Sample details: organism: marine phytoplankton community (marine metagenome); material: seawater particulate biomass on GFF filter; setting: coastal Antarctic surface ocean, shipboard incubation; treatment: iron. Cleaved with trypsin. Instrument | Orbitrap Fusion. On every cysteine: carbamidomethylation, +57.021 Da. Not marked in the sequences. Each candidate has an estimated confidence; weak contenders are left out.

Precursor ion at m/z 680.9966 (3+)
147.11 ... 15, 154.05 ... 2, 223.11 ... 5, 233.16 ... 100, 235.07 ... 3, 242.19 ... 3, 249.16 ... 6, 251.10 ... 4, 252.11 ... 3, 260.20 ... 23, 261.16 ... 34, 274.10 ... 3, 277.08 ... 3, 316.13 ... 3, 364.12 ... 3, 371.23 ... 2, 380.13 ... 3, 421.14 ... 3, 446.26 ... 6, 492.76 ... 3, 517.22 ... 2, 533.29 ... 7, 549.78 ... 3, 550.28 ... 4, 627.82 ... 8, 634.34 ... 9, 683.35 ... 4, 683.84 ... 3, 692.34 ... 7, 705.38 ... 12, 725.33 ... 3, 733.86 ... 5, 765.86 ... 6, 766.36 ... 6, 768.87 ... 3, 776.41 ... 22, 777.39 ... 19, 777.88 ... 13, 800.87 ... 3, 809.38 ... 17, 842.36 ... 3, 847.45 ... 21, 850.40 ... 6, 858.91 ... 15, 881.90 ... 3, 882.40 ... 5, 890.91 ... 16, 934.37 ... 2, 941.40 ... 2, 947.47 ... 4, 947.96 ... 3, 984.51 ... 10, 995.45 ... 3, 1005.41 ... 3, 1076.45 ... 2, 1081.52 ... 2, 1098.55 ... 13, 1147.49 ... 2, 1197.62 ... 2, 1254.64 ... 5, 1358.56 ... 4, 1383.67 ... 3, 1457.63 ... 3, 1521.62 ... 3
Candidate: FLYSM(+15.99)EGVNHAAATSGEIK (0.99)
Modifications: oxidation on M5
Theoretical neutral mass: 2039.9622 Da
Error: +2.8 ppm
Cleavages seen: 16 of 18
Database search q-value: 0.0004
Measured neutral mass: 2039.968 Da
Residues whose order the peaks leave open: F1-L2, G16-E17
Marked peaks:
147.11,y1
223.11,int(YS-CO)
233.16,a2
235.07,int(SM(+15.99))
242.19,y2-H2O
251.10,int(YS)
252.11,int(NH)
260.20,y2
261.16,b2
274.10,int(SGE)
277.08,int(M(+15.99)E)
364.12,int(SM(+15.99)E)
371.23,y3-H2O
421.14,int(SM(+15.99)EG)
446.26,y4
492.76,y10++
533.29,y5
549.78,y11++
550.28,y11++ 13C
627.82,y13++
634.34,y6
683.84,y14-NH3++
692.34,y14++
705.38,y7
733.86,y15-CH4SO++
765.86,y15++
766.36,y15++ 13C
776.41,y8
800.87,y16-NH3++
809.38,y16++
847.45,y9
858.91,y17-CH4SO++
881.90,y17-H2O++
882.40,y17-H2O++ 13C
890.91,y17++
984.51,y10
1081.52,y11-NH3
1098.55,y11
1197.62,y12
1254.64,y13